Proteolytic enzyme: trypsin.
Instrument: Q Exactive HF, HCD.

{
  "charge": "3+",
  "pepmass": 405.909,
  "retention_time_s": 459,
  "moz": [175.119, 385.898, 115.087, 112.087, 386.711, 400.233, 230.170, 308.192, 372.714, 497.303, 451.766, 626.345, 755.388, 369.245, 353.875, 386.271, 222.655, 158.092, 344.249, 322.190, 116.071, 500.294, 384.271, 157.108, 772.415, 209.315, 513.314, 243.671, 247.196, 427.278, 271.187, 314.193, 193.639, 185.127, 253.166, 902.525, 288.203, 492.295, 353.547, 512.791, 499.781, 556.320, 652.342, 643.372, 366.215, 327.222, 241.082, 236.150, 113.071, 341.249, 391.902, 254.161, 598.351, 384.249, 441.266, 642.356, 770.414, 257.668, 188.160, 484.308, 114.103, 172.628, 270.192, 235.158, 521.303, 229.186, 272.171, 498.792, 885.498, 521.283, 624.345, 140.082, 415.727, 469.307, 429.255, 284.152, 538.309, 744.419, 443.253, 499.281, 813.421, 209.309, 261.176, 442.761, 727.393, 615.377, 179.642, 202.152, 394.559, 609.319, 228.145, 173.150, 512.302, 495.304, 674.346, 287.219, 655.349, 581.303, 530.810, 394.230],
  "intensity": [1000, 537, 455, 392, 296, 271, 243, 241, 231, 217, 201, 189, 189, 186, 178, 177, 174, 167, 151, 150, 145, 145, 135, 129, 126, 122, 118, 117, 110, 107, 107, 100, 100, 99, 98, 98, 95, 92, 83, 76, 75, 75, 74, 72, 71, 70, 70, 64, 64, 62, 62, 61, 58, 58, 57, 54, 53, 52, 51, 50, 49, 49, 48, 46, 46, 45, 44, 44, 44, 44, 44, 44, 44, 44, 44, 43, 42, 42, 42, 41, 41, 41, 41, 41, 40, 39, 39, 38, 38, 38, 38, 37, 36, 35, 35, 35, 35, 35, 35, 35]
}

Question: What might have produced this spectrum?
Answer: [+229.1629]-RQEELRR (good, 95%)

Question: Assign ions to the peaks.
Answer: 112.087 = R-NH3 immonium, 157.108 = y1-H2O, 158.092 = y1-NH3, 175.119 = y1, 193.639 = b1(2+), 222.655 = y3(2+), 230.170 = intact tag, 257.668 = b2(2+), 314.193 = y2-NH3, 322.190 = b3(2+), 386.271 = b1, 386.711 = b4(2+), 400.233 = prec-NH3(3+), 415.727 = y6(2+), 427.278 = y3-NH3, 443.253 = b5(2+), 497.303 = b2-NH3, 512.302 = b6-H2O(2+), 512.791 = b6-NH3(2+), 521.303 = b6(2+), 556.320 = y4-NH3, 615.377 = a3, 626.345 = b3-NH3, 643.372 = b3, 744.419 = a4, 755.388 = b4-NH3, 772.415 = b4, 813.421 = y6-NH3, 885.498 = b5

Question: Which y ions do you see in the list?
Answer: y1, y3 and y6.